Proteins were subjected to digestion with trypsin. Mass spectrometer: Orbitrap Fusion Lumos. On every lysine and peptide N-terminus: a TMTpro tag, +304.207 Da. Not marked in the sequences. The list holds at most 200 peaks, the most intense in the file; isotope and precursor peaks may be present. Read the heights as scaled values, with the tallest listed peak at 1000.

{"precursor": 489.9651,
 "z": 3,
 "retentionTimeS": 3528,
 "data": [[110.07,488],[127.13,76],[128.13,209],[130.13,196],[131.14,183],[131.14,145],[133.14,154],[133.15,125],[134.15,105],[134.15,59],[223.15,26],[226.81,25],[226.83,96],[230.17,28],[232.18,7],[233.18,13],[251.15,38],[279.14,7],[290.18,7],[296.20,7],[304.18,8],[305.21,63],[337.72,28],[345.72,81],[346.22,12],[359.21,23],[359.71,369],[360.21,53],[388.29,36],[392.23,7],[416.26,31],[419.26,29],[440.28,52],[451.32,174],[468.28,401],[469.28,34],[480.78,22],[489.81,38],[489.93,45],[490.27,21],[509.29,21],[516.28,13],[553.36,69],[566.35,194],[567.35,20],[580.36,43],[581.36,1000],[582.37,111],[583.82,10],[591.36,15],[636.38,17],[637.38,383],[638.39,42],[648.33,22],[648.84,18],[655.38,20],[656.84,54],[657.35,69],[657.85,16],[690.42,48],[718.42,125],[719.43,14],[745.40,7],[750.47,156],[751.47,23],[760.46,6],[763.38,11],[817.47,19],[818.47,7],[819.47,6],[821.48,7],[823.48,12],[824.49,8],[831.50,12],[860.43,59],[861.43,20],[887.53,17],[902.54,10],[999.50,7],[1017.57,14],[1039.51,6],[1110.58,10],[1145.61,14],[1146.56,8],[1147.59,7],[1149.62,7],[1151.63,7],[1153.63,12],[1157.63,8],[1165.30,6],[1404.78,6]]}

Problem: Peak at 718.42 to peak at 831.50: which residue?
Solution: Peak-to-peak difference 113.08; matches leucine or isoleucine (L/I), residue mass 113.08.

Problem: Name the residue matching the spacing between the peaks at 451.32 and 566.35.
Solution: Measured gap 115.03 versus residue mass 115.03: a match to aspartate (D).

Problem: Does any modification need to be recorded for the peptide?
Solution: No modifications to list.

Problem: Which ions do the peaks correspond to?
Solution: {"451.32": "y1", "566.35": "y2", "637.38": "y3", "750.47": "y4", "887.53": "y5", "468.28": "b1", "581.36": "b2", "718.42": "b3", "359.71": "b3^2+", "831.50": "b4", "416.26": "b4^2+", "902.54": "b5", "1017.57": "b6", "509.29": "b6^2+", "440.28": "a1", "553.36": "a2", "690.42": "a3", "223.15": "internal LH-28", "251.15": "internal LH", "110.07": "H immonium", "305.21": "whole tag", "127.13": "reporter", "128.13": "reporter", "130.13": "reporter", "131.14": "reporter", "131.14": "reporter", "133.14": "reporter", "133.15": "reporter", "134.15": "reporter", "134.15": "reporter", "360.21": "b3^2+ iso1", "469.28": "b1 iso1", "567.35": "y2 iso1", "582.37": "b2 iso1", "638.39": "y3 iso1", "719.43": "b3 iso1", "751.47": "y4 iso1"}

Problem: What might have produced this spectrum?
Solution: YLHLADK (confident, 99%)

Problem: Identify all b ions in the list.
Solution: b1, b2, b3, b4, b5 and b6.